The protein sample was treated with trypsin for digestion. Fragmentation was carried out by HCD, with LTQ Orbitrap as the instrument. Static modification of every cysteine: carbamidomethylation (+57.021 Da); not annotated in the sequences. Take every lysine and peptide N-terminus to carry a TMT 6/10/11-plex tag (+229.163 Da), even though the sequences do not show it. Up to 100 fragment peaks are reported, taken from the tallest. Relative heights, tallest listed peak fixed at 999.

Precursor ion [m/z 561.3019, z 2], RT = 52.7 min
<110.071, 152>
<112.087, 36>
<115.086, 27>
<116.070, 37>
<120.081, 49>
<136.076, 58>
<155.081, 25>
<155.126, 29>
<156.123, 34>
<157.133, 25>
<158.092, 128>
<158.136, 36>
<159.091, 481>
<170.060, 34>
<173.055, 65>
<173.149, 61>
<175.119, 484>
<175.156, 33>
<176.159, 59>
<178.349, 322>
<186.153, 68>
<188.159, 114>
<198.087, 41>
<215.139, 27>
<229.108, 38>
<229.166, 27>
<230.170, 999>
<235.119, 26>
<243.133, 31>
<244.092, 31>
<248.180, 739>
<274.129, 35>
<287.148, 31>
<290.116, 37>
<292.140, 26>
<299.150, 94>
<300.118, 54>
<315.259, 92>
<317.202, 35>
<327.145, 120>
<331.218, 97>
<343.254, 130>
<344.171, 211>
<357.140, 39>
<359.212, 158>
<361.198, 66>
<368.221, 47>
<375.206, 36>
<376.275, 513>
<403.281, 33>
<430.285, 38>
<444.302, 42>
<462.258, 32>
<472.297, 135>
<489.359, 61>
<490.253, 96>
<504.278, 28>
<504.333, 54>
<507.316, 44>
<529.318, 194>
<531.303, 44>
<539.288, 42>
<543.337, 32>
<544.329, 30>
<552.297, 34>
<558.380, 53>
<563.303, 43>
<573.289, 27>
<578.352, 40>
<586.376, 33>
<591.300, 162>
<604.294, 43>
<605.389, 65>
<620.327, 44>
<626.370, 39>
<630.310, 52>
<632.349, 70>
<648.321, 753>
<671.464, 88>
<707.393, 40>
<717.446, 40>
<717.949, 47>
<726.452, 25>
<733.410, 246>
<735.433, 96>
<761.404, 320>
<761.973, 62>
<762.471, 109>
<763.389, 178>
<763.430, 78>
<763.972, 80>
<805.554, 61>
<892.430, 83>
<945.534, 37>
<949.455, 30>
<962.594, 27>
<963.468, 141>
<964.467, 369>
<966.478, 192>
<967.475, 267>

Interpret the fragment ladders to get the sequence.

The precursor's neutral mass is 1120.589 Da, given m/z 561.3019 and charge 2+.

Reading the y ions from the C-terminus, with water plus a proton (19.018) as the start:
y1 175.119: +156.101 = R
y2 361.198: +186.079 = W
y4 531.303: +170.105 = a gap, perhaps A + V, or G + L/I
y5 632.349: +101.046 = T
y6 763.389: +131.040 = M
From the final y ion to the full peptide (MH+): 358.21 = E with the terminal +229.16

b series from the N-terminal end, starting value H+ (1.007):
b1 359.212: +358.205 = E with the terminal +229.16
b2 490.253: +131.041 = M
b3 591.300: +101.047 = T
b4 648.321: +57.021 = G
b5 761.404: +113.083 = L/I
Subtracting water and the last b ion from MH+: 342.18 = a gap, perhaps R + W

The matched peptide is EMTGIWR, calculated mass 1120.590 Da. Caveat: nothing in these steps tells L from I.

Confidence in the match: 0.90
Could also be: EMTGLWR (0.05)
Peak labels, assuming the first: [(175.119, "y1"), (361.198, "y2"), (531.303, "y4"), (632.349, "y5"), (763.389, "y6"), (359.212, "b1"), (490.253, "b2"), (591.300, "b3"), (648.321, "b4"), (761.404, "b5"), (158.092, "y1-NH3"), (344.171, "y2-NH3"), (573.289, "b3-H2O"), (630.310, "b4-H2O"), (331.218, "a1"), (462.258, "a2"), (563.303, "a3"), (620.327, "a4"), (733.410, "a5"), (552.297, "p-H2O++"), (290.116, "int MTG"), (112.087, "immonium R-NH3"), (159.091, "immonium W"), (230.170, "intact tag")]